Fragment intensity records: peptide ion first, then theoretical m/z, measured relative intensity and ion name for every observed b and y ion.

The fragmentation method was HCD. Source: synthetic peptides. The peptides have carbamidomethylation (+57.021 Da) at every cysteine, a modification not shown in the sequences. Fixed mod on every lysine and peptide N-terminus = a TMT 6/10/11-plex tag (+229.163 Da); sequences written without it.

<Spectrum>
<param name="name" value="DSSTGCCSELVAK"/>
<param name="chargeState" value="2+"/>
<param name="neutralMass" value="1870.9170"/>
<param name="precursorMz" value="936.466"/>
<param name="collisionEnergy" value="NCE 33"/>
<peak_mz>345.197 376.276 432.229 447.313 519.261 546.381 620.309 659.465 677.330 788.508 837.361 875.540 997.392 1035.571 1084.424 1195.601 1213.466 1252.623 1326.550 1353.670 1425.619 1440.702 1496.656 1527.734</peak_mz>
<ab>54 75 21 100 22 42 21 32 14 12 16 15 11 13 6 4 28 14 23 6 25 6 12 12</ab>
<assignment>"b(1)" "y(1)" "b(2)" "y(2)" "b(3)" "y(3)" "b(4)" "y(4)" "b(5)" "y(5)" "b(6)" "y(6)" "b(7)" "y(7)" "b(8)" "y(8)" "b(9)" "y(9)" "b(10)" "y(10)" "b(11)" "y(11)" "b(12)" "y(12)"</assignment>
</Spectrum>

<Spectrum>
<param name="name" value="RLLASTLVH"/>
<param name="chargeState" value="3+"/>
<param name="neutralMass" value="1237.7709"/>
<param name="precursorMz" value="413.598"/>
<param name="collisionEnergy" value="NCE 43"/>
<peak_mz>156.077 193.639 250.181 255.145 306.723 342.242 385.758 386.271 436.282 499.355 612.439 683.477 770.509 871.556</peak_mz>
<ab>100 6 3 4 5 7 13 11 6 2 4 5 6 5</ab>
<assignment>"y(1)" "b(1)++" "b(2)++" "y(2)" "b(3)++" "b(4)++" "b(5)++" "b(1)" "b(6)++" "b(2)" "b(3)" "b(4)" "b(5)" "b(6)"</assignment>
</Spectrum>

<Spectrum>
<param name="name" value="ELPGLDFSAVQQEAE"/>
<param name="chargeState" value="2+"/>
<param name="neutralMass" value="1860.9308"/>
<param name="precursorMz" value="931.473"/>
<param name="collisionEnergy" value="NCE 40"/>
<peak_mz>148.060 219.098 359.213 472.297 569.350 626.371 739.455 854.482 1001.551 1088.583 1159.620 1258.688</peak_mz>
<ab>17 12 71 100 4 43 41 94 11 20 20 4</ab>
<assignment>"y(1)" "y(2)" "b(1)" "b(2)" "b(3)" "b(4)" "b(5)" "b(6)" "b(7)" "b(8)" "b(9)" "b(10)"</assignment>
</Spectrum>

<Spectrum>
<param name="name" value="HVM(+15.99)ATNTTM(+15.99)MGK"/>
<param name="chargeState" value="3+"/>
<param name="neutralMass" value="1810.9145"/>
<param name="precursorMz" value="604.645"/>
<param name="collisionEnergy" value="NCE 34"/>
<peak_mz>233.652 307.170 342.689 356.190 367.229 376.276 393.212 406.714 433.297 450.234 466.298 500.758 564.338 613.333 684.370 711.373 785.418 812.421 899.461 1000.508</peak_mz>
<ab>3 23 17 12 12 19 11 6 100 11 17 9 75 10 9 28 15 12 13 6</ab>
<assignment>"b(2)++" "b(3)++" "b(4)++" "y(4)++" "b(1)" "y(1)" "b(5)++" "y(5)++" "y(2)" "b(6)++" "b(2)" "b(7)++" "y(3)" "b(3)" "b(4)" "y(4)" "b(5)" "y(5)" "b(6)" "b(7)"</assignment>
</Spectrum>

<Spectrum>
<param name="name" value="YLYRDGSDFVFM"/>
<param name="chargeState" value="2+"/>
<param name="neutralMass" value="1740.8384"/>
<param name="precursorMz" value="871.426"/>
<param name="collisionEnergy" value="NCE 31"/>
<peak_mz>297.127 393.234 499.269 506.318 542.785 600.298 669.381 673.833 723.367 796.901 940.509 1199.589 1236.535 1346.658 1349.620 1445.726</peak_mz>
<ab>24 8 1 4 2 100 3 37 61 44 3 4 2 3 3 4</ab>
<assignment>"y(2)" "b(1)" "b(6)++" "b(2)" "b(7)++" "b(8)++" "b(3)" "b(9)++" "b(10)++" "b(11)++" "b(5)" "b(8)" "y(10)" "b(9)" "y(11)" "b(10)"</assignment>
</Spectrum>

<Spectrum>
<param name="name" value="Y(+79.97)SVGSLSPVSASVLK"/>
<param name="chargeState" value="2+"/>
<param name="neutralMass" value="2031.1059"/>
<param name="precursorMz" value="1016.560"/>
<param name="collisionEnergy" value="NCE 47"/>
<peak_mz>376.276 473.200 489.360 560.232 588.428 659.300 675.460 716.322 746.497 803.354 833.529 916.438 932.598 1003.470 1029.651</peak_mz>
<ab>99 100 53 78 14 36 16 38 7 26 11 7 2 7 6</ab>
<assignment>"y(1)" "b(1)" "y(2)" "b(2)" "y(3)" "b(3)" "y(4)" "b(4)" "y(5)" "b(5)" "y(6)" "b(6)" "y(7)" "b(7)" "y(8)"</assignment>
</Spectrum>

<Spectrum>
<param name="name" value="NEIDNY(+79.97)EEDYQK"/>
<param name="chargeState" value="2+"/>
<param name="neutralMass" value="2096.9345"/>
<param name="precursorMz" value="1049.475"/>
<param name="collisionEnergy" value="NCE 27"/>
<peak_mz>344.213 376.276 473.256 504.334 586.340 667.398 701.367 782.425 815.410 911.467 1058.439 1187.482 1283.539 1316.525 1397.582 1431.551 1512.609 1594.615 1625.693 1722.673</peak_mz>
<ab>22 40 42 18 38 100 94 19 10 12 9 8 4 11 46 46 23 8 15 10</ab>
<assignment>"b(1)" "y(1)" "b(2)" "y(2)" "b(3)" "y(3)" "b(4)" "y(4)" "b(5)" "y(5)" "b(6)" "b(7)" "y(7)" "b(8)" "y(8)" "b(9)" "y(9)" "b(10)" "y(10)" "b(11)"</assignment>
</Spectrum>

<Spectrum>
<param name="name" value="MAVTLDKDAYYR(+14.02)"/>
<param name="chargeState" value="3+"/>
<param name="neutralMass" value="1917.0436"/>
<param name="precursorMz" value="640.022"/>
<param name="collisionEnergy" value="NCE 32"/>
<peak_mz>189.135 352.198 361.211 432.248 515.261 529.795 531.316 586.298 587.309 609.370 632.364 643.851 666.883 694.375 701.325 702.402 743.909 745.448 779.427 783.934 860.475 865.465</peak_mz>
<ab>51 3 22 15 3 100 16 60 24 9 10 4 95 11 3 26 12 5 28 41 28 24</ab>
<assignment>"y(1)" "y(2)" "b(1)" "b(2)" "y(3)" "y(6)++" "b(3)" "y(4)" "y(7)++" "b(7)++" "b(4)" "y(8)++" "b(8)++" "y(9)++" "y(5)" "b(9)++" "y(10)++" "b(5)" "y(11)++" "b(10)++" "b(6)" "b(11)++"</assignment>
</Spectrum>

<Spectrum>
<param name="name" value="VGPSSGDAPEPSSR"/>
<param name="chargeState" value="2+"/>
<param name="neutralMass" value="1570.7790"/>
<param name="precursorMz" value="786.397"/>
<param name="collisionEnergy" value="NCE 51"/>
<peak_mz>175.119 262.151 329.239 349.183 372.188 386.260 446.236 570.345 575.278 657.377 672.331 714.398 743.368 829.425 900.462</peak_mz>
<ab>63 17 52 6 1 36 100 10 3 4 11 5 33 40 5</ab>
<assignment>"y(1)" "y(2)" "b(1)" "y(3)" "y(7)++" "b(2)" "y(4)" "b(4)" "y(5)" "b(5)" "y(6)" "b(6)" "y(7)" "b(7)" "b(8)"</assignment>
</Spectrum>

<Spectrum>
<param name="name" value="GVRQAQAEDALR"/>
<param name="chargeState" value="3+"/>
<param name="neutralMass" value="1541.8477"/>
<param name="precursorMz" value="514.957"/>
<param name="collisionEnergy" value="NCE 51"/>
<peak_mz>175.119 271.684 287.192 288.203 335.714 359.240 371.232 386.260 435.261 470.780 474.267 535.301 542.361 592.815 603.310 674.347 741.457 802.405 869.515 873.442 1001.501 1184.622</peak_mz>
<ab>100 16 33 9 4 52 6 31 19 7 13 9 19 20 5 9 2 2 2 4 2 2</ab>
<assignment>"y(1)" "b(3)++" "b(1)" "y(2)" "b(4)++" "y(3)" "b(5)++" "b(2)" "b(6)++" "b(7)++" "y(4)" "b(8)++" "b(3)" "b(9)++" "y(5)" "y(6)" "b(5)" "y(7)" "b(6)" "y(8)" "y(9)" "b(9)"</assignment>
</Spectrum>

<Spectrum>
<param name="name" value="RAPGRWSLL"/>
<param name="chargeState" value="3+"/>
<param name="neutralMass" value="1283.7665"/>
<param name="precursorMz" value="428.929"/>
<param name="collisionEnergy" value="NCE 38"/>
<peak_mz>132.102 193.639 229.158 245.186 306.195 384.246 386.271 414.740 457.308 477.285 520.801 577.343 611.383 731.420 828.473 899.510</peak_mz>
<ab>73 100 12 12 4 31 10 2 4 8 17 4 4 4 23 8</ab>
<assignment>"y(1)" "b(1)++" "b(2)++" "y(2)" "b(4)++" "b(5)++" "b(1)" "y(7)++" "b(2)" "b(6)++" "b(7)++" "b(8)++" "b(4)" "y(6)" "y(7)" "y(8)"</assignment>
</Spectrum>